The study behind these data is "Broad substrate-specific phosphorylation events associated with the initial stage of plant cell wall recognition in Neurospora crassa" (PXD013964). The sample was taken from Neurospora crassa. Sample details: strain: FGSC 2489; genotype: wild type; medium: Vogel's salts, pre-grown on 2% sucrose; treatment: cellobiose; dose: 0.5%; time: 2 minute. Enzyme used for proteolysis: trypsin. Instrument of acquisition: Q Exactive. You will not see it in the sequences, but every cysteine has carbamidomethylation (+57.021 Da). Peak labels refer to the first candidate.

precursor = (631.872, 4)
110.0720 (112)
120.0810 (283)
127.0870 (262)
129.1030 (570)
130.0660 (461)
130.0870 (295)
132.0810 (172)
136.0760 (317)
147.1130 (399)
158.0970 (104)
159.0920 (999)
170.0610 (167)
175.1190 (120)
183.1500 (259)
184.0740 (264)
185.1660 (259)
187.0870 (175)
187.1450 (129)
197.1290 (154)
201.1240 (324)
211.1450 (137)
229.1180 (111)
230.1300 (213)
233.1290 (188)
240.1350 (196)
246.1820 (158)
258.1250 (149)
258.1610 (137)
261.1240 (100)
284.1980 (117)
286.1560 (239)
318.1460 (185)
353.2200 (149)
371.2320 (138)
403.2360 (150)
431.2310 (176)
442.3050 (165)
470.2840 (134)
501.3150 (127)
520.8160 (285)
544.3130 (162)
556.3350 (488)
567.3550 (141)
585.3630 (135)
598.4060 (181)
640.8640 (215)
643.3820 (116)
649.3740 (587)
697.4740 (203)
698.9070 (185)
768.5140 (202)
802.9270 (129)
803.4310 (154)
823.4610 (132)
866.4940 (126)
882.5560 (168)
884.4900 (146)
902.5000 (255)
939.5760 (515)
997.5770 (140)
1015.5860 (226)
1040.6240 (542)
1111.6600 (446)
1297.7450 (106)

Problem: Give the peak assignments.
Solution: y1-H2O at 129.1030, y1-NH3 at 130.0870, imm(Y) at 136.0760, y1 at 147.1130, imm(W) at 159.0920, LP-CO internal at 183.1500, PV internal at 197.1290, LP internal at 211.1450, WA-CO internal at 230.1300, PY-CO internal at 233.1290, b2-H2O at 240.1350, y2 at 246.1820, WA internal at 258.1250, VW-CO internal at 258.1610, PY internal at 261.1240, GLL internal at 284.1980, VW internal at 286.1560, PYG internal at 318.1460, b3-H2O at 353.2200, b3 at 371.2320, LPYG internal at 431.2310, y4 at 442.3050, y10^2 at 520.8160, PYGLL internal at 544.3130, y11^2 at 556.3350, b5-H2O at 567.3550, b5 at 585.3630, y5 at 598.4060, y12-NH3^2 at 640.8640, PYGLLV internal at 643.3820, y12^2 at 649.3740, y6 at 697.4740, y13^2 at 698.9070, y7 at 768.5140, y8 at 882.5560, b8-H2O at 884.4900, b8 at 902.5000, y9 at 939.5760, b9-H2O at 997.5770, b9 at 1015.5860, y10 at 1040.6240, y11 at 1111.6600, y12 at 1297.7450

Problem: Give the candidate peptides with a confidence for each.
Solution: EKITLPYGLLVWATGNAVRPVVK, 0.99

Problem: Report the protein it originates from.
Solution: NADH:ubiquinone reductase (non-electrogenic) (nde-2, Q7S2Y9), residues 374 to 396.